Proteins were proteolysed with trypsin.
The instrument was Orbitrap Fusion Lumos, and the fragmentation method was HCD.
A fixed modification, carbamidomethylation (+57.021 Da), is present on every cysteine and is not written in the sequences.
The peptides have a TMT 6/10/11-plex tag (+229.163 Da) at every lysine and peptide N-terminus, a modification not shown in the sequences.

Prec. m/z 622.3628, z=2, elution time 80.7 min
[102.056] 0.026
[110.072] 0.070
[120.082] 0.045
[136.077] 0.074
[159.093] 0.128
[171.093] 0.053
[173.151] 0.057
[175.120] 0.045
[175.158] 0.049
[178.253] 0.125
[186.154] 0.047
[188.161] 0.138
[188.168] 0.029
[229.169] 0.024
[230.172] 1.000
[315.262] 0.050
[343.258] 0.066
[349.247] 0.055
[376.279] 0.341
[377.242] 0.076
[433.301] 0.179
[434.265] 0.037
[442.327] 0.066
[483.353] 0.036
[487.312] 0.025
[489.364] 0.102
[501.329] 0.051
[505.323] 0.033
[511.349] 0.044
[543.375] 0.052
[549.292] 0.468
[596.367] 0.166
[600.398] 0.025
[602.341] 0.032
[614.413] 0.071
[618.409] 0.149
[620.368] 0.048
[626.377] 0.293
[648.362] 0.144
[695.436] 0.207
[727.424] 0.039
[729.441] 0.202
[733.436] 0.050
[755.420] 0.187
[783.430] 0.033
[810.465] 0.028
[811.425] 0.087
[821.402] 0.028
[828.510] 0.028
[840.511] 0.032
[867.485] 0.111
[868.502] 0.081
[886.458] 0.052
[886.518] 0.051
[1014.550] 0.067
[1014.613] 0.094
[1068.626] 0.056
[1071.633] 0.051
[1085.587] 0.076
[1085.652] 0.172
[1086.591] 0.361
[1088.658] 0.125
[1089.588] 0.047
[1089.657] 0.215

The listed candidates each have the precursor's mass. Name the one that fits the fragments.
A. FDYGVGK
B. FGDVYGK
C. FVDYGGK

(B)

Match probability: 0.99
Interpreted peaks:
| m/z | ion |
|---|---|
| 120.082 | F immonium |
| 136.077 | Y immonium |
| 230.172 | intact tag |
| 349.247 | a1 |
| 376.279 | y1 |
| 377.242 | b1 |
| 433.301 | y2 |
| 434.265 | b2 |
| 549.292 | b3 |
| 596.367 | y3 |
| 620.368 | a4 |
| 648.362 | b4 |
| 695.436 | y4 |
| 783.430 | a5 |
| 810.465 | y5 |
| 811.425 | b5 |
| 867.485 | y6 |
Probably co-isolated: GLTIVDSECASGTAVR, charge 3, m/z 622.33; its peaks: y1 175.120, b3 501.329, b4 614.413, y8 821.402, b6 828.510